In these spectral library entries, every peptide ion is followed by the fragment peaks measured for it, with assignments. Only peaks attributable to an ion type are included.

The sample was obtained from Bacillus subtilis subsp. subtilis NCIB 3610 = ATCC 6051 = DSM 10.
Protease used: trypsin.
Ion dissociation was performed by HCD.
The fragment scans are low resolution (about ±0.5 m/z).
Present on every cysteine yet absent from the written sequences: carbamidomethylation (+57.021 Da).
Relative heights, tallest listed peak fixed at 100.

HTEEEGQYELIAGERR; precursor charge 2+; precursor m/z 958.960
950.36: I = 100.0 precursor-H2O++;
239.19: I = 55.9 b2;
626.18: I = 47.3 b5;
331.17: I = 41.4 y2;
497.09: I = 21.9 b4;
683.06: I = 20.2 b6;
211.03: I = 18.0 a2;
500.27: I = 17.4 y4-NH3;
974.34: I = 15.3 b8;
221.19: I = 12.6 b2-H2O;
655.26: I = 10.7 a6
Assignment confidence: firm

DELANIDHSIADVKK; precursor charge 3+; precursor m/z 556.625
245.16: I = 100.0 b2;
258.15: I = 88.3 y2-NH3;
217.11: I = 74.1 a2;
655.50: I = 73.5 y6-H2O;
647.88: I = 69.9 b12++;
712.49: I = 69.0 y13++;
215.15: I = 54.2 b4++;
697.31: I = 52.5 b13++;
620.35: I = 27.5 y11++;
358.03: I = 25.4 b3
Assignment confidence: firm

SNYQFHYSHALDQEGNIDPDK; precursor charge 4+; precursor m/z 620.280
359.22: I = 100.0 y3;
294.21: I = 94.3 y5++;
587.40: I = 82.7 y5;
732.15: I = 62.6 b12++;
474.36: I = 57.6 y4;
777.36: I = 34.0 b6;
758.36: I = 18.9 y7;
360.15: I = 17.8 y3 13C;
202.16: I = 17.3 b2;
262.15: I = 13.3 y2;
618.27: I = 11.7 b10++;
796.27: I = 11.2 b13++;
365.09: I = 10.9 b3
Assignment confidence: firm

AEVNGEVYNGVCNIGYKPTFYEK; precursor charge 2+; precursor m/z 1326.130
784.25: I = 100.0 y6;
1132.47: I = 38.5 y9 or b11;
600.29: I = 31.6 b6;
439.22: I = 29.2 y3;
912.37: I = 27.8 y7;
583.25: I = 20.6 b6-NH3;
913.24: I = 20.3 y7 13C;
276.16: I = 19.9 y2;
699.26: I = 19.3 b7;
682.19: I = 18.9 b7-NH3;
201.09: I = 17.7 b2;
300.12: I = 16.0 b3;
1026.75: I = 15.0 y17++;
977.02: I = 13.0 y16++;
601.14: I = 12.2 b6 13C;
586.15: I = 12.1 y4;
766.30: I = 10.8 y6-H2O;
414.18: I = 10.0 b4;
862.15: I = 9.3 b8;
258.10: I = 8.9 y2-H2O;
700.09: I = 8.7 b7 13C;
681.39: I = 7.7 b7-H2O;
471.14: I = 7.3 b5;
669.25: I = 7.0 y5-H2O
Assignment confidence: firm

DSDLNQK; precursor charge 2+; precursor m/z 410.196
617.20: I = 100.0 y5;
502.27: I = 69.6 y4;
389.17: I = 56.3 y3;
258.12: I = 37.5 y2-NH3;
203.08: I = 27.8 b2;
300.12: I = 27.5 b3-H2O or y5-H2O++;
372.18: I = 25.4 y3-NH3;
618.25: I = 24.4 y5 13C;
275.15: I = 24.3 y2;
318.06: I = 20.3 b3;
704.22: I = 15.5 y6;
257.12: I = 12.8 y2-H2O;
503.30: I = 12.7 y4 13C;
401.17: I = 9.9 precursor-H2O++;
390.18: I = 6.5 y3 13C;
373.03: I = 4.6 y3-NH3 13C;
599.21: I = 3.7 y5-H2O
Assignment confidence: firm